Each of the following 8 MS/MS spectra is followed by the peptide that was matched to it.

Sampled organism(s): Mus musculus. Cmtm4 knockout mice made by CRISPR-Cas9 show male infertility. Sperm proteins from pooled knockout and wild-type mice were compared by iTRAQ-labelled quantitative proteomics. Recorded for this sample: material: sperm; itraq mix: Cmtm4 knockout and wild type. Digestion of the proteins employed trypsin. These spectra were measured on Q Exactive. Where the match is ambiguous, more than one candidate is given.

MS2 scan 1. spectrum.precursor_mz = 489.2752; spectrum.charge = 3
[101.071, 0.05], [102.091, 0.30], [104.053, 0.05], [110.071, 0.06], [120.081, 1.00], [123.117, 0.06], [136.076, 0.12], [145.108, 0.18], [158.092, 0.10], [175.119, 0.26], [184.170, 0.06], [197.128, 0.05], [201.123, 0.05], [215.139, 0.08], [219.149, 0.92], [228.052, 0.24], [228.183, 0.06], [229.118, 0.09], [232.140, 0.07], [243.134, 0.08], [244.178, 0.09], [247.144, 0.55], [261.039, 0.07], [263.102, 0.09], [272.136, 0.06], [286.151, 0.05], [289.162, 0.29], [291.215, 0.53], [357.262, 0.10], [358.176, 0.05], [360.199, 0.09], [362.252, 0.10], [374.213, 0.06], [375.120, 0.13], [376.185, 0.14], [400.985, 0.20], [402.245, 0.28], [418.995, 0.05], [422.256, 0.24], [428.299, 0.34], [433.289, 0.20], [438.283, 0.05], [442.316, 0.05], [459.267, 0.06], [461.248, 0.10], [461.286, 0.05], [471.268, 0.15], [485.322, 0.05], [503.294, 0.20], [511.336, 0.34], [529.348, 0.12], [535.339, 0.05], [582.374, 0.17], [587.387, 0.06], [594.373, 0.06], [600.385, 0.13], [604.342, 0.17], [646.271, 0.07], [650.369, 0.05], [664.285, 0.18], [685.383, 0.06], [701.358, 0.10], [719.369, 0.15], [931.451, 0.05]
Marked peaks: 175.119 y1, 232.140 y2, 289.162 y3, 402.245 y4, 503.294 y5, 604.342 y6, 719.369 y7, 244.178 b1, 357.262 b2, 428.299 b3, 529.348 b4, 600.385 b5, 158.092 y1-NH3, 272.136 y3-NH3, 701.358 y7-H2O, 511.336 b4-H2O, 582.374 b5-H2O, 120.081 immonium F, 145.108 cleaved tag
Peptide call: [iTRAQ4plex]-VLATAFDTTLGGR
Posterior probability: 0.99
Monoisotopic mass: 1464.8058 Da
Bonds covered: 12 of 12
Taxon: Mus musculus

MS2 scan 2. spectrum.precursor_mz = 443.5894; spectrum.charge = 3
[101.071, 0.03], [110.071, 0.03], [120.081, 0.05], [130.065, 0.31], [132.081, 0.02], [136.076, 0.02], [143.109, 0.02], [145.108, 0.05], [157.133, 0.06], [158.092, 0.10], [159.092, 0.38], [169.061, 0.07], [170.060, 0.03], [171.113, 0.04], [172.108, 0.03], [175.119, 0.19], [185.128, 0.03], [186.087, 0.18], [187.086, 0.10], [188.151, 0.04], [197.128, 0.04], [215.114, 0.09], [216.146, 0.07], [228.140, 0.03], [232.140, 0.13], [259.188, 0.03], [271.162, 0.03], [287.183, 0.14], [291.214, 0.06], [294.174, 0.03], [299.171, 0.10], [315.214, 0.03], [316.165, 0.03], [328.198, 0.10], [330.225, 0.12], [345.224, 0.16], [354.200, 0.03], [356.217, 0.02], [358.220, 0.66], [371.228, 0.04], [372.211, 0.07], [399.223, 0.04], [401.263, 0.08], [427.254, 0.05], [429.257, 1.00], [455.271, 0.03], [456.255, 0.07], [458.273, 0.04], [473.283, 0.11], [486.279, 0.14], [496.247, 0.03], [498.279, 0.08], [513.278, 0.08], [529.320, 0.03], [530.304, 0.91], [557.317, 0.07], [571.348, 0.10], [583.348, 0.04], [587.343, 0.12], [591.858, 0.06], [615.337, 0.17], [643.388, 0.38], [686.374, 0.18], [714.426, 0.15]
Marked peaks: 175.119 y1, 232.140 y2, 345.224 y3, 473.283 y4, 530.304 y5, 643.388 y6, 714.426 y7, 486.279 y9^2, 557.317 y11^2, 216.146 b1, 287.183 b2, 358.220 b3, 429.257 b4, 615.337 b5, 686.374 b6, 158.092 y1-NH3, 215.114 y2-NH3, 328.198 y3-NH3, 455.271 y4-H2O, 456.255 y4-NH3, 513.278 y5-NH3, 188.151 a1, 259.188 a2, 330.225 a3, 401.263 a4, 587.343 a5, 157.133 internal AL-CO, 171.113 internal LG, 185.128 internal AL, 186.087 internal GQ, 299.171 internal LGQ, 101.071 immonium Q, 159.092 immonium W, 145.108 cleaved tag
Peptide call: [iTRAQ4plex]-AAAAWALGQLGR
Posterior probability: 0.99
Monoisotopic mass: 1327.7483 Da
Bonds covered: 11 of 11
Taxon: Mus musculus

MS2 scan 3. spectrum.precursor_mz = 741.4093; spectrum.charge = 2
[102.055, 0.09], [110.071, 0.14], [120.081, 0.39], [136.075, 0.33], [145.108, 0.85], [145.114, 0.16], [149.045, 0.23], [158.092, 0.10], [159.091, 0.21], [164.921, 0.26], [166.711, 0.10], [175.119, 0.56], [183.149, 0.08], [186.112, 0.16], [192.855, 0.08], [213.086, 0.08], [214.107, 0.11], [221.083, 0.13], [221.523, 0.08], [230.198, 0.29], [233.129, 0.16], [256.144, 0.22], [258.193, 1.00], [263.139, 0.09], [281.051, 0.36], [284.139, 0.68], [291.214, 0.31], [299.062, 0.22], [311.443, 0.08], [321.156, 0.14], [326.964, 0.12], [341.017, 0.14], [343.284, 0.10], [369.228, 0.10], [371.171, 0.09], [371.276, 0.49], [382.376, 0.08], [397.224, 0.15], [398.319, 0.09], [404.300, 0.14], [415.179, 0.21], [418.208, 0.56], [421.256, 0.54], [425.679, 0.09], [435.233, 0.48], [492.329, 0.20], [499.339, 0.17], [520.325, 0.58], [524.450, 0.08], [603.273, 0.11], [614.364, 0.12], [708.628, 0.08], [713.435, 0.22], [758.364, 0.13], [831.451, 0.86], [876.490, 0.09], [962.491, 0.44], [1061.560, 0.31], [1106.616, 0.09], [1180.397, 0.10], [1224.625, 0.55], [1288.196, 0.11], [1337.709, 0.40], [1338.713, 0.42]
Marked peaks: 175.119 y1, 435.233 y3, 831.451 y6, 962.491 y7, 1061.560 y8, 1224.625 y9, 258.193 b1, 421.256 b2, 520.325 b3, 158.092 y1-NH3, 321.156 y2-NH3, 418.208 y3-NH3, 230.198 a1, 492.329 a3, 256.144 internal PW-CO, 263.139 internal YV, 284.139 internal PW, 397.224 internal PWI, 415.179 internal MPW, 136.075 immonium Y, 159.091 immonium W, 145.108 cleaved tag
Peptide call: [iTRAQ4plex]-IYVMPWIPYR
Posterior probability: 0.99
Monoisotopic mass: 1480.8023 Da
Bonds covered: 6 of 9
Taxon: Mus musculus

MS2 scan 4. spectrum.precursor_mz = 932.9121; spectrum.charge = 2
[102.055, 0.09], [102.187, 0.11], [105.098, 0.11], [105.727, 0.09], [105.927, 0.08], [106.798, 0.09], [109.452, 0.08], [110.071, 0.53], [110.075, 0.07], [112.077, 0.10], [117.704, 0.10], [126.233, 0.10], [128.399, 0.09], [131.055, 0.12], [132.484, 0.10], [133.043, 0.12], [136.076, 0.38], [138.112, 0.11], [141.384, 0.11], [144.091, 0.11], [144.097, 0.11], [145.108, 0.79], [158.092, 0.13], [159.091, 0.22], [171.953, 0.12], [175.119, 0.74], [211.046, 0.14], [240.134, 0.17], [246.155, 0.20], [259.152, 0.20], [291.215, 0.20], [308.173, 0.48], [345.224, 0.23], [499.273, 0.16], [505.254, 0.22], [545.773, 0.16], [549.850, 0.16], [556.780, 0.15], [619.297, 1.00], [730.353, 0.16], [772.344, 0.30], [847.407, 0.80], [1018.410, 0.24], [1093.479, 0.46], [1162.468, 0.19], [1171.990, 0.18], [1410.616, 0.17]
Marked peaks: 175.119 y1, 246.155 y2, 345.224 y3, 505.254 y4, 619.297 y5, 847.407 y7, 1093.479 y9, 308.173 b1, 772.344 b4, 1018.410 b6, 158.092 y1-NH3, 133.043 immonium C(cam), 136.076 immonium Y, 159.091 immonium W, 145.108 cleaved tag
Peptide call: [iTRAQ4plex]-YYWDMDLDNC[Carbamidomethyl]VAR
Posterior probability: 0.99
Monoisotopic mass: 1863.8042 Da
Bonds covered: 8 of 12
Taxon: Mus musculus

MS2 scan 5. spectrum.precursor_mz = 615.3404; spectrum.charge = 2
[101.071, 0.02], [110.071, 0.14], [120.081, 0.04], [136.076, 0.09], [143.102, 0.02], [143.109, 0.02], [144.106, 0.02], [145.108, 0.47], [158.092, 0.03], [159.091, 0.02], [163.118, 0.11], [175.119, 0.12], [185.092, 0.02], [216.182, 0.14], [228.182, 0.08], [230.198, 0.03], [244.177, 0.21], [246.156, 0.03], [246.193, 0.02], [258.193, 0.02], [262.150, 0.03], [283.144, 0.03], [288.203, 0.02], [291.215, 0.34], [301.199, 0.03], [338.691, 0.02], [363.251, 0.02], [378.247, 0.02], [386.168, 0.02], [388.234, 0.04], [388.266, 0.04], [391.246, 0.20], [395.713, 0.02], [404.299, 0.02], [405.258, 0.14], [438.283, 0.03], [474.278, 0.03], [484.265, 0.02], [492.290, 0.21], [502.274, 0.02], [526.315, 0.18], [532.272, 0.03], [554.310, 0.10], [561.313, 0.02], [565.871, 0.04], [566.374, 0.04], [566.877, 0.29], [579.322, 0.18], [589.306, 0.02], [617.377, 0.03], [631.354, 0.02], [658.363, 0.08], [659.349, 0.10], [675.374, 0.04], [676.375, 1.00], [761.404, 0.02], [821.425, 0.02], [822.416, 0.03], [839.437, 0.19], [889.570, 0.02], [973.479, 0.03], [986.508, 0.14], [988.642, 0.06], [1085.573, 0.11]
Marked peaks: 291.215 y1, 405.258 y2, 492.290 y3, 579.322 y4, 676.375 y5, 338.691 y5^2, 839.437 y6, 986.508 y7, 244.177 b1, 391.246 b2, 554.310 b3, 388.234 y2-NH3, 474.278 y3-H2O, 561.313 y4-H2O, 658.363 y5-H2O, 659.349 y5-NH3, 821.425 y6-H2O, 822.416 y6-NH3, 216.182 a1, 363.251 a2, 526.315 a3, 185.092 internal PS, 386.168 internal PSSN, 120.081 immonium F, 136.076 immonium Y, 145.108 cleaved tag
Peptide call: [iTRAQ4plex]-VFYPSSNK[iTRAQ4plex]
Posterior probability: 0.99
Monoisotopic mass: 1228.6696 Da
Bonds covered: 7 of 7
Taxon: Mus musculus

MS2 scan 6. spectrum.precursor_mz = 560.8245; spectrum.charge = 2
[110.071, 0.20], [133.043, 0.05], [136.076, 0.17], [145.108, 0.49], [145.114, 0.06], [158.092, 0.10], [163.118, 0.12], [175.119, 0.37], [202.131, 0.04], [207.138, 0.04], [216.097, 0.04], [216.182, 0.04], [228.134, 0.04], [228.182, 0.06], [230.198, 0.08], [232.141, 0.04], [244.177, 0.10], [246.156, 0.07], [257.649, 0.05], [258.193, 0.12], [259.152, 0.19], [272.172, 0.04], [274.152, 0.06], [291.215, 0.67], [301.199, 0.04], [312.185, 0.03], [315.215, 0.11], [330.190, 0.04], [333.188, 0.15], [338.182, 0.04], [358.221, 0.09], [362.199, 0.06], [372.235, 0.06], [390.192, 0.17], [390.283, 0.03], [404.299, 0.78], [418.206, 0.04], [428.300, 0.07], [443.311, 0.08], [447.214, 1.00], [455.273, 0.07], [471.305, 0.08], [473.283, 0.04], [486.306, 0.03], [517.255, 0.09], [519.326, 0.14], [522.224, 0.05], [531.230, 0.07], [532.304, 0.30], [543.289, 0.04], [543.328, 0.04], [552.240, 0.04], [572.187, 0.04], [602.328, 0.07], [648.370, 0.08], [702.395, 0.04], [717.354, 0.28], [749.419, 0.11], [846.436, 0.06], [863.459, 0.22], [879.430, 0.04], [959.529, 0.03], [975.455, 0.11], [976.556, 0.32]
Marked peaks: 291.215 y1, 404.299 y2, 519.326 y3, 648.370 y4, 749.419 y5, 863.459 y6, 258.193 b1, 372.235 b2, 473.283 b3, 602.328 b4, 717.354 b5, 846.436 y6-NH3, 455.273 b3-H2O, 230.198 a1, 145.108 cleaved tag
Peptide call: [iTRAQ4plex]-LNTEDIK[iTRAQ4plex]
Posterior probability: 0.99
Monoisotopic mass: 1119.6379 Da
Bonds covered: 6 of 6
Taxon: Mus musculus

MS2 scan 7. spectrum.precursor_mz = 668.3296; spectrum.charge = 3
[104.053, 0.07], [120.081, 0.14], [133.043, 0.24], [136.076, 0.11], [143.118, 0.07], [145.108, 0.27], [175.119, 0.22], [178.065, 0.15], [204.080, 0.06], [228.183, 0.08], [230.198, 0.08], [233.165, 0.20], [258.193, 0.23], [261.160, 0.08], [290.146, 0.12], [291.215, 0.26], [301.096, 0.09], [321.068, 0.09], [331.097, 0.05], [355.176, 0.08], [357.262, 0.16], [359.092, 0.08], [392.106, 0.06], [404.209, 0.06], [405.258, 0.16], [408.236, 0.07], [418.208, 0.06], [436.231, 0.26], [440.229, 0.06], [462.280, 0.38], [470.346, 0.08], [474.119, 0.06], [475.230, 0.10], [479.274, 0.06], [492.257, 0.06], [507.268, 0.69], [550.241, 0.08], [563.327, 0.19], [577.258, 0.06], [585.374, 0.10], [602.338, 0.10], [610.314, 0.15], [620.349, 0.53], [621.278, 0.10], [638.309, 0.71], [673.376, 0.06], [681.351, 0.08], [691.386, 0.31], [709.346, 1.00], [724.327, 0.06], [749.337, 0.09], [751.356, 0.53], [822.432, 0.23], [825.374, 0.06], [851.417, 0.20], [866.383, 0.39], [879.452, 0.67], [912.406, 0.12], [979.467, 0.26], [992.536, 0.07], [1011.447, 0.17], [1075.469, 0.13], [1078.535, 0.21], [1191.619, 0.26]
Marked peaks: 291.215 y1, 405.258 y2, 462.280 y3, 563.327 y4, 620.349 y5, 691.386 y6, 851.417 y7, 1011.447 y8, 436.231 b3, 507.268 b4, 638.309 b5, 709.346 b6, 822.432 b7, 879.452 b8, 992.536 b9, 602.338 y5-H2O, 673.376 y6-H2O, 408.236 a3, 479.274 a4, 610.314 a5, 681.351 a6, 321.068 internal C[Carbamidomethyl]C[Carbamidomethyl], 392.106 internal C[Carbamidomethyl]C[Carbamidomethyl]A, 104.053 immonium M, 133.043 immonium C(cam), 136.076 immonium Y, 145.108 cleaved tag
Peptide call: [iTRAQ4plex]-YGAAMALGIC[Carbamidomethyl]C[Carbamidomethyl]AGTGNK[iTRAQ4plex]
Posterior probability: 0.99
Monoisotopic mass: 2001.9678 Da
Bonds covered: 14 of 16
Taxon: Mus musculus

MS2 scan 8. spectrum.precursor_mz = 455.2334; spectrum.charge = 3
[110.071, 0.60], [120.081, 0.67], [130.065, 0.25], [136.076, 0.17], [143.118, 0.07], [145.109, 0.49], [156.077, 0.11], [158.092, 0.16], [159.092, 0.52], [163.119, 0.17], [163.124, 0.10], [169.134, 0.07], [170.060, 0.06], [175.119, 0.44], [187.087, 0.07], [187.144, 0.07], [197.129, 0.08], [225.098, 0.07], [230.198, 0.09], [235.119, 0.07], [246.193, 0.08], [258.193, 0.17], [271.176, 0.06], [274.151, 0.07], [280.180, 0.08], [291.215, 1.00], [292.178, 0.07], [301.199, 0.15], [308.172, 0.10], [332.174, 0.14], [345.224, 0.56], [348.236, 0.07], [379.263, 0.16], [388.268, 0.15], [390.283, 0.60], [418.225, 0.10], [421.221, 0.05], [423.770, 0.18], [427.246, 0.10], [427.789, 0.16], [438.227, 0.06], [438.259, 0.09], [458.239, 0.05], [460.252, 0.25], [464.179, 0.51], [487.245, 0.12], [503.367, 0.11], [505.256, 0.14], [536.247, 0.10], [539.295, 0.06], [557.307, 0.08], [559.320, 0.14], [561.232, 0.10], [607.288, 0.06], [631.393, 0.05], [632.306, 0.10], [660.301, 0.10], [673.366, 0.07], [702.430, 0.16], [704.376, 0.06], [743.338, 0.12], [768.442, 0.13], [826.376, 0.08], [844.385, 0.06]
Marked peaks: 175.119 y1, 345.224 y3, 460.252 y4, 559.320 y5, 673.366 y6, 258.193 b1, 418.225 b2, 505.256 b3, 158.092 y1-NH3, 271.176 y2-NH3, 421.221 y7-H2O^2, 487.245 b3-H2O, 230.198 a1, 159.092 immonium W, 145.109 cleaved tag
Peptide call: [iTRAQ4plex]-IC[Carbamidomethyl]SWNVDGLR
Posterior probability: 0.99
Monoisotopic mass: 1362.6836 Da
Bonds covered: 8 of 9
Taxon: Mus musculus